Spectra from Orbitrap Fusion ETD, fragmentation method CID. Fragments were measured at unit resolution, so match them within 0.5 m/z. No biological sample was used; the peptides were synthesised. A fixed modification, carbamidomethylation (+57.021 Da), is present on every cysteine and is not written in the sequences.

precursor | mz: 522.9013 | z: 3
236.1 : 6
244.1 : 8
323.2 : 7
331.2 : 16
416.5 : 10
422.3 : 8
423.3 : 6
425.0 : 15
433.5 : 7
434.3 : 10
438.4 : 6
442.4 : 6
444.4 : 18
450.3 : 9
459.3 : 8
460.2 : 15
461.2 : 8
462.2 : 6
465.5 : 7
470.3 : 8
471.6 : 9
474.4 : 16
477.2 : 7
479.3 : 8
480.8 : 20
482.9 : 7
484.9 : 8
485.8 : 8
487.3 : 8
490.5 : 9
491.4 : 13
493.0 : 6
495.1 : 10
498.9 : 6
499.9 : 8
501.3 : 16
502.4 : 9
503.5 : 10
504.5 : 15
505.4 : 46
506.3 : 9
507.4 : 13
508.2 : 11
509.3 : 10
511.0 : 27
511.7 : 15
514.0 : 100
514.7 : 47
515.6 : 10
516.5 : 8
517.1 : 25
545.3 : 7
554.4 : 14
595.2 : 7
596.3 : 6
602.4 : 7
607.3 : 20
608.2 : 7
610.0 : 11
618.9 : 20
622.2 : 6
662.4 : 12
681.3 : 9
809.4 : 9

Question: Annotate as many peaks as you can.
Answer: {"244.1": "y2 +PK", "331.2": "y3 +S", "460.2": "y4 +E", "607.3": "y5 +F", "501.3": "b5", "602.4": "b6 +T", "480.8": "b9++ +DDQ", "554.4": "b10++ +F", "618.9": "b11++ +E", "662.4": "b12++ +S", "517.1": "parent-H2O+++", "608.2": "y5 isotope"}

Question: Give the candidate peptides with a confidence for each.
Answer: KGEDATDDQFESPK (confidence 99%)

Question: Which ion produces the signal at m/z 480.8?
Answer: m/z 480.8 is assigned as b9++, that is, the first 9 residues (KGEDATDDQ), charge 2+.

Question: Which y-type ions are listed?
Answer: y2, y3, y4 and y5.

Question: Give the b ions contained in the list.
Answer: b5, b6, b9, b10, b11 and b12.